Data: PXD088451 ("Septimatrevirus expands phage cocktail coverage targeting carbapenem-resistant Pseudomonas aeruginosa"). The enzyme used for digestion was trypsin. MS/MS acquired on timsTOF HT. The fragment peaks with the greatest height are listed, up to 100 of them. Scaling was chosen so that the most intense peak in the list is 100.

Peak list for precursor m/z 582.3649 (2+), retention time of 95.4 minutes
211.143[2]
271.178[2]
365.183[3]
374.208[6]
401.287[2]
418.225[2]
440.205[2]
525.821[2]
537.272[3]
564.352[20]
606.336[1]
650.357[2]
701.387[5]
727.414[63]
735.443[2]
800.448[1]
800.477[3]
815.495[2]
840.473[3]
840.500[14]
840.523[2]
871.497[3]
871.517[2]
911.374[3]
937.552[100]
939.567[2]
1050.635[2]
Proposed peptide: LLPLYYLIR
Match probability: 99%
Alternative assignments: none close
Molecular formula: C59H94N12O12 | Calculated mass: 1162.7114 Da | Mass error: +3.3 ppm | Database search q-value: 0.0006 | Protein match: Portal protein (S3_008, A0A3S8G5Z0) | Residues: 14-22 | Observed mass: 1162.715 Da | Order taken from the database: L7-R9
Peak annotations:
* 211.143 = int LP
* 271.178 = y2-NH3
* 374.208 = int PLY
* 401.287 = y3
* 525.821 = y8^2
* 537.272 = int PLYY
* 564.352 = y4
* 650.357 = int PLYYL
* 727.414 = y5
* 840.500 = y6
* 937.552 = y7
* 1050.635 = y8